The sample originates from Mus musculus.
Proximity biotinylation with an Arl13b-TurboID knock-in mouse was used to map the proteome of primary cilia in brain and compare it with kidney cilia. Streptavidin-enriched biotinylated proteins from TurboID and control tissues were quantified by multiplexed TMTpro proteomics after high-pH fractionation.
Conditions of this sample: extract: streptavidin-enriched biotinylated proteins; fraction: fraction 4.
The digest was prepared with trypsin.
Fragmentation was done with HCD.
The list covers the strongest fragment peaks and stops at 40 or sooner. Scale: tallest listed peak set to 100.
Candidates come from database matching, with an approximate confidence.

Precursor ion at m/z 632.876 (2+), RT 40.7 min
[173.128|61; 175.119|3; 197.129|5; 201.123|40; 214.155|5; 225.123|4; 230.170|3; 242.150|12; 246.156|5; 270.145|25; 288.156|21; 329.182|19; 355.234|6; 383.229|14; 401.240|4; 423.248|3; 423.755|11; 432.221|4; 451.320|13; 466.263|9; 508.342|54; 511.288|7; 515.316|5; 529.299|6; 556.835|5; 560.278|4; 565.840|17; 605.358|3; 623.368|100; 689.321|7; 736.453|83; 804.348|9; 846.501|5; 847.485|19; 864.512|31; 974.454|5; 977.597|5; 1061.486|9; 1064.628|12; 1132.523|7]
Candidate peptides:
- TVSLQIDGK[TMTpro]: 0.99
Modified residues: a TMTpro tag on K9
Molecular formula: C49[13C]7H98N12[15N]2O18
Cleavages seen: 7 of 8
Source protein: GTP-binding protein Di-Ras2 (Diras2, Q5PR73)
Residues: 173-181
Protein's organism: Mus musculus
Precursor neutral mass: 1263.737 Da
Peak assignments: 173.13 (a2) | 201.12 (b2) | 214.16 (internal LQ-CO) | 242.15 (internal LQ) | 270.15 (b3-H2O) | 288.16 (b3) | 329.18 (internal SLQ) | 355.23 (internal LQI) | 383.23 (b4-H2O) | 401.24 (b4) | 423.76 (y5-H2O 2+) | 451.32 (y1) | 508.34 (y2) | 511.29 (b5-H2O) | 529.30 (b5) | 605.36 (y3-H2O) | 623.37 (y3) | 736.45 (y4) | 846.50 (y5-H2O) | 847.49 (y5-NH3) | 864.51 (y5) | 977.60 (y6) | 1064.63 (y7)